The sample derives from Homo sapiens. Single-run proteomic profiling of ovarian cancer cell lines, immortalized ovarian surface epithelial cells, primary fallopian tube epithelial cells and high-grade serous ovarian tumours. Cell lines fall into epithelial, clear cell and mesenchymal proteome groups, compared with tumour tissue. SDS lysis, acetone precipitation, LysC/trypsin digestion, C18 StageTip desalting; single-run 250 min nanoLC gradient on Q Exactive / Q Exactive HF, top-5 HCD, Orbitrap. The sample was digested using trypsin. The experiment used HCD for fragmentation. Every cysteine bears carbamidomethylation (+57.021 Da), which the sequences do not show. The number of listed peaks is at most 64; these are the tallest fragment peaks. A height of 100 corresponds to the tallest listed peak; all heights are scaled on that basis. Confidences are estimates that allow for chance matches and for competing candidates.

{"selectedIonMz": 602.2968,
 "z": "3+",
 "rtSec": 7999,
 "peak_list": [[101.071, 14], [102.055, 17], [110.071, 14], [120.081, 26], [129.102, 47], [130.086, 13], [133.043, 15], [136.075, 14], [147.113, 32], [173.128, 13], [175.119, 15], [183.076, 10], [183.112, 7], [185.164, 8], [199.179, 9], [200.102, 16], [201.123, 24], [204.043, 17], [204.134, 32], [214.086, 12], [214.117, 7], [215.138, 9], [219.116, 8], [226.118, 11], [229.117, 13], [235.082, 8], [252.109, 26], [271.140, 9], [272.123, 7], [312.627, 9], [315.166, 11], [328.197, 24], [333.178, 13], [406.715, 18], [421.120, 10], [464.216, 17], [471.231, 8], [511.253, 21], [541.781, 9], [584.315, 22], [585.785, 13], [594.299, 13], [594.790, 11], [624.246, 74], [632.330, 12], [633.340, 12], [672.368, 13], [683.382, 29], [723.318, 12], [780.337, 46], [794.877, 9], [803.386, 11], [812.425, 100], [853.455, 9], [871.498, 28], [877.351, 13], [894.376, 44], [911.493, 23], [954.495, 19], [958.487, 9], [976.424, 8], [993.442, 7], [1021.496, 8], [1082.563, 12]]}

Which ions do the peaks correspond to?
101.071,imm. Q
102.055,imm. E
129.102,y1-H2O
130.086,y1-NH3
133.043,imm. C(cam)
147.113,y1
183.076,b2-NH3
200.102,b2
201.123,int VE-CO
204.134,y2
214.117,int VN
229.117,int VE
271.140,int VNG
312.627,y5++
315.166,y3-H2O
333.178,y3
406.715,b7++
421.120,int CME
464.216,y4
471.231,b4
541.781,b10++
584.315,b5
624.246,y5
683.382,b6
723.318,y6
780.337,y7
794.877,y14-NH3++
803.386,y14++
812.425,b7
877.351,y8-NH3
894.376,y8
911.493,b8
976.424,y9-NH3
993.442,y9
1082.563,b10

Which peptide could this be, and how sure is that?
1. AQDRIVEVNGVCMEGK [99%]